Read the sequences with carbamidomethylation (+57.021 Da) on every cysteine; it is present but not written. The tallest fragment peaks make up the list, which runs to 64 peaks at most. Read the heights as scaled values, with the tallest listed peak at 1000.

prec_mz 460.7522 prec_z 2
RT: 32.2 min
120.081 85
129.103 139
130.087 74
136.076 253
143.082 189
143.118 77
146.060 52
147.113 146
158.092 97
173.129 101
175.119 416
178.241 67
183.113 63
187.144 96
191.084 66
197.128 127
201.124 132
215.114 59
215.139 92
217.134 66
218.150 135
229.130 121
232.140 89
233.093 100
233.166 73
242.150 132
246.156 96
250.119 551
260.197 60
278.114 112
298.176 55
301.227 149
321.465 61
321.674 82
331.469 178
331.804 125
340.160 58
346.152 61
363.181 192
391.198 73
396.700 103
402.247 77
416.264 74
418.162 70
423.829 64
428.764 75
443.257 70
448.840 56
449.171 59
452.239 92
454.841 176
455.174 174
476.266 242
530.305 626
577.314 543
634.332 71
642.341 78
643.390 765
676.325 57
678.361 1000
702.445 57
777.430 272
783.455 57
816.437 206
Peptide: NYLANVAR, probability 0.95
Mods: none
Chemical formula: C40H65N13O12
Calculated mass: 919.4876 Da
Error: +2.5 ppm
Share of listed intensity explained: 32%
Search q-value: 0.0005
Stretches of unproven order: N1-Y2, A4-V6
Labelled peaks: 136.08 = immonium Y | 158.09 = y1-NH3 | 175.12 = y1 | 229.13 = y2-NH3 | 246.16 = y2 | 250.12 = a2 | 278.11 = b2 | 391.20 = b3 | 452.24 = prec-NH3++ | 530.31 = y5 | 643.39 = y6

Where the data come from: The sample derives from Moorella thermoacetica ATCC 39073. Proteolytic enzyme: trypsin. Acquisition: HCD on Orbitrap Fusion Lumos.